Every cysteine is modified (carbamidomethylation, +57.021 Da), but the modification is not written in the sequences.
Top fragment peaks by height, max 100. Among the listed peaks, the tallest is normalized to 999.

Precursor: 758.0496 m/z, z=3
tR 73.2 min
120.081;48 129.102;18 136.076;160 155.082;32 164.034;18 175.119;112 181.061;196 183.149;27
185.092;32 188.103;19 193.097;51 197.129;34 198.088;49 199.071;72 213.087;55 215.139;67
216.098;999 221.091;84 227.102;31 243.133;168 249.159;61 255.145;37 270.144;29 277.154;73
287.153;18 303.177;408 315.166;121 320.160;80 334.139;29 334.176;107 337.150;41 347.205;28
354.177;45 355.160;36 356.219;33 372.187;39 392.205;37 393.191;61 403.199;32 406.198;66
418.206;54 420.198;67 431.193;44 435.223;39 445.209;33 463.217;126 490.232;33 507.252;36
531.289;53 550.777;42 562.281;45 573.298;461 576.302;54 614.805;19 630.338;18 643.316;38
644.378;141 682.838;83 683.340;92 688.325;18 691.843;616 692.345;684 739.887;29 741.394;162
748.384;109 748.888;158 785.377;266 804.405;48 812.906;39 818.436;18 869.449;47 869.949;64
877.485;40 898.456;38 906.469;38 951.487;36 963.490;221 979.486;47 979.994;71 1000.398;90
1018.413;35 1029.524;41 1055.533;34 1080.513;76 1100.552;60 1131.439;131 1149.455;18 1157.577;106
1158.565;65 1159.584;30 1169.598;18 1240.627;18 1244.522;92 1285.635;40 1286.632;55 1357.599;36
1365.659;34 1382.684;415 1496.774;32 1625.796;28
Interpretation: SQVGYLELPGAGHGFDLLDGAR 99%
Molecular formula: C101H154N28O32 | Share of listed intensity explained: 72% | Backbone bonds with an ion: 18 of 21 | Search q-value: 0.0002 | From protein: Esterase LipC (lipC, P96402) | Location: 355-376 | Observed mass: 2271.127 Da | Residues the ladder does not order: S1-Q2, F15-D16, G20-A21
Labelled peaks: 120.081 [Imm-F], 136.076 [Imm-Y], 155.082 [internal PG], 175.119 [y1], 188.103 [a2], 193.097 [internal GY-CO], 198.088 [b2-H2O], 199.071 [b2-NH3], 215.139 [internal LE-CO], 216.098 [b2], 221.091 [internal GY], 243.133 [internal LE], 249.159 [internal YL-CO], 277.154 [internal YL], 303.177 [y3], 315.166 [b3], 320.160 [internal VGY], 334.176 [internal GYL], 354.177 [b4-H2O], 355.160 [b4-NH3], 356.219 [internal LEL], 372.187 [b4], 406.198 [internal YLE], 418.206 [y4], 420.198 [internal PGAGH], 463.217 [internal GYLE], 531.289 [y5], 550.777 [y10²⁺], 614.805 [y12²⁺], 643.316 [y13²⁺], 644.378 [y6], 682.838 [y14-H2O²⁺], 683.340 [y14-H2O²⁺ iso1], 691.843 [y14²⁺], 692.345 [y14²⁺ iso1], 741.394 [y7-H2O], 748.384 [y15²⁺], 748.888 [y15²⁺ iso1], 812.906 [y16²⁺], 869.449 [y17²⁺], 869.949 [y17²⁺ iso1], 906.469 [y8], 963.490 [y9], 979.486 [y19²⁺], 979.994 [y19²⁺ iso1], 1100.552 [y10], 1157.577 [y11], 1158.565 [y11 iso1], 1159.584 [y11 iso2], 1285.635 [y13], 1286.632 [y13 iso1], 1365.659 [y14-NH3], 1382.684 [y14]

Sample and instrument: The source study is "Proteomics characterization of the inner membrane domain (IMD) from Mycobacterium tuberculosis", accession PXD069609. Organism of origin: Mycobacterium tuberculosis TBR27. Sample details: material: inner membrane domain fraction; medium: Middlebrook 7H9 with OADC. Enzyme: trypsin. The instrument in this experiment was Q Exactive.